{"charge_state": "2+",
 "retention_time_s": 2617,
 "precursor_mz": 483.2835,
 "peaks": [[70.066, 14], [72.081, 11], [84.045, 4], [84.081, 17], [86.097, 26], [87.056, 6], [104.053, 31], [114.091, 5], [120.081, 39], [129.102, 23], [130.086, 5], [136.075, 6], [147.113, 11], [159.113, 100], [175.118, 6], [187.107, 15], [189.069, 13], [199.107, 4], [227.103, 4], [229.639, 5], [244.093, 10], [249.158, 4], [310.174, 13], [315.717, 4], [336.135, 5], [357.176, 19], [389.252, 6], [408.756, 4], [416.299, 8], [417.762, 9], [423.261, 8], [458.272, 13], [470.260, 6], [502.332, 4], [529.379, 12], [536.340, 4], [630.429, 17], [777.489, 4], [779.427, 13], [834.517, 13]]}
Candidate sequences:
1. MGFTILRK (firm, 99%)
Modifications: none
Formula: C44H76N12O10S
Precursor error: -0.4 ppm
Explained intensity: 47%
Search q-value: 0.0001
Precursor neutral mass: 964.552 Da
Order taken from the database: L6-R7
Ions assigned: {"y1": 147.113, "y3": 416.299, "y4": 529.379, "y5": 630.429, "y5++": 315.717, "y6": 777.489, "y6++": 389.252, "y7": 834.517, "y7++": 417.762, "b2": 189.069, "b3": 336.135, "y1-H2O": 129.102, "y1-NH3": 130.086, "y7-H2O++": 408.756, "Imm-K-NH3": 84.081, "Imm-L/I": 86.097, "Imm-M": 104.053, "Imm-F": 120.081}

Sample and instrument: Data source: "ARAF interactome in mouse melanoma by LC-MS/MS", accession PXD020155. Species sampled: Mus musculus. Sample conditions: strain: NRAS-mutated mouse melanoma cells; material: cultured melanoma cells; medium: HAM F-12 with 10% fetal bovine serum; extract: anti-ARAF immunoprecipitation, on-bead tryptic digest. Enzymatic digestion was performed using trypsin. The instrument in this experiment was Q Exactive HF-X; ions were fragmented by HCD.